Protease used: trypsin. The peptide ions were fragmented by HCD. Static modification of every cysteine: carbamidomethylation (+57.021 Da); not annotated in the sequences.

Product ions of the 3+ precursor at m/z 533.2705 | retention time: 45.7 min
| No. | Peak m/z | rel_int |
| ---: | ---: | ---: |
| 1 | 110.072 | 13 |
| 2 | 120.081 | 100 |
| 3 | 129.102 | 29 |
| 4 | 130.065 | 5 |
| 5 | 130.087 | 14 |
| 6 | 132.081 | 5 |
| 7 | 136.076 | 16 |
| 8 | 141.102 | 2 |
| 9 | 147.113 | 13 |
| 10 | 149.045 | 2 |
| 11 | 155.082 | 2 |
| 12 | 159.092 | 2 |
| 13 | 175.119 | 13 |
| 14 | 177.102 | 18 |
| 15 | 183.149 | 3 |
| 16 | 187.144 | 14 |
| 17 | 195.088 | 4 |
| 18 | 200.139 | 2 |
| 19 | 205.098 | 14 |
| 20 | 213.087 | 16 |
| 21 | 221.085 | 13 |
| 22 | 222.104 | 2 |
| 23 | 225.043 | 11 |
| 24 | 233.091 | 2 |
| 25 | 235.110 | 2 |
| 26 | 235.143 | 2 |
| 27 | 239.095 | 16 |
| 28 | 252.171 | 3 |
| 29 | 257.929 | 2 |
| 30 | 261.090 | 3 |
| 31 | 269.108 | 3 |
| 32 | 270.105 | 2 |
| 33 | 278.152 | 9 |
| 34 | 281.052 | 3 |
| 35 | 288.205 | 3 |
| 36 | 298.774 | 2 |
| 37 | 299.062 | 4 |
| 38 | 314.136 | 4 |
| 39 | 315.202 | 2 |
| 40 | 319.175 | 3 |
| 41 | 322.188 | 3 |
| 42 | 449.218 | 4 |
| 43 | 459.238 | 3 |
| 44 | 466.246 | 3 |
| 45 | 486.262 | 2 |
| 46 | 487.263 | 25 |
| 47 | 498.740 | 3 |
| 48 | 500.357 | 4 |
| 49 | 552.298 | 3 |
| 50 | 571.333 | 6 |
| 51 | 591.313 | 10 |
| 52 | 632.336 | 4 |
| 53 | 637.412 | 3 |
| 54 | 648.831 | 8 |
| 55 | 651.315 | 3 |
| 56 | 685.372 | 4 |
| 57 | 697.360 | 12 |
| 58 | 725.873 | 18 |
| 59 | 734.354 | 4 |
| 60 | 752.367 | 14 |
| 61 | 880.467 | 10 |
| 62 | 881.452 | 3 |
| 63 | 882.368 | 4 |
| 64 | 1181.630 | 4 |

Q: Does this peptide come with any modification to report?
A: No, nothing to report.

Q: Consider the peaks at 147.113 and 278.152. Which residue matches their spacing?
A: The difference is 131.039, which corresponds to methionine (M), residue mass 131.040.

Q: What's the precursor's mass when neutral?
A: The calculation (m/z − 1.00728) × 3 returns 1596.790 Da.

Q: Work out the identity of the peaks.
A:
120.08 → imm F
129.10 → y1-18
130.09 → y1-17
147.11 → y1
155.08 → internal GP
177.10 → a2
205.10 → b2
213.09 → internal PD
261.09 → internal ME
278.15 → y2
314.14 → internal PDT
591.31 → y10^2+
648.83 → y11^2+
651.32 → y5
697.36 → y12^2+
725.87 → y13^2+
734.35 → y6-18
752.37 → y6
880.47 → y7
1181.63 → y10

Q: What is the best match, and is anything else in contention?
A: FGPDTSLKTMELMK
Reliability: very high

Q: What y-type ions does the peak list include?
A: y1, y2, y5, y6, y7, y10, y11, y12 and y13.